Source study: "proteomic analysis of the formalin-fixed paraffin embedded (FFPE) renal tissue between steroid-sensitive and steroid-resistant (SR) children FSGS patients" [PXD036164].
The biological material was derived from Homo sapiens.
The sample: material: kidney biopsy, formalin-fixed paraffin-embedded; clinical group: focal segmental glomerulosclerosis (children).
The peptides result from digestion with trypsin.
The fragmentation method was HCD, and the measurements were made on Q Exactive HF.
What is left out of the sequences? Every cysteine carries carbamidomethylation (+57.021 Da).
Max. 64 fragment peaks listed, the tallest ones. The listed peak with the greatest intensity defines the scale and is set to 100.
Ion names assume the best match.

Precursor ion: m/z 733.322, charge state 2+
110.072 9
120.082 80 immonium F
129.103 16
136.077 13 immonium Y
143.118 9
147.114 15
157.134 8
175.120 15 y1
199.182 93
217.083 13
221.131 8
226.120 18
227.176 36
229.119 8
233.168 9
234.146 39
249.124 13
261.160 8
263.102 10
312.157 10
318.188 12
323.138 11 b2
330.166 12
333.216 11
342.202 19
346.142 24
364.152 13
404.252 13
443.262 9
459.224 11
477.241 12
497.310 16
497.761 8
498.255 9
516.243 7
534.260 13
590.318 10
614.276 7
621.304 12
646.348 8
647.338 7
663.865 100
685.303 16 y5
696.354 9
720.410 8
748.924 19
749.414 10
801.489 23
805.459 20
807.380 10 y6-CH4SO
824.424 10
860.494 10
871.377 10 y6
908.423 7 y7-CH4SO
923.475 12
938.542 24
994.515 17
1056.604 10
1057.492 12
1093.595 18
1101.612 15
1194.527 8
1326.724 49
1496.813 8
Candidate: (fo)-FFGNTWAEM(ox)YR
Confidence: possible, 40%
Precursor neutral mass: 1464.629 Da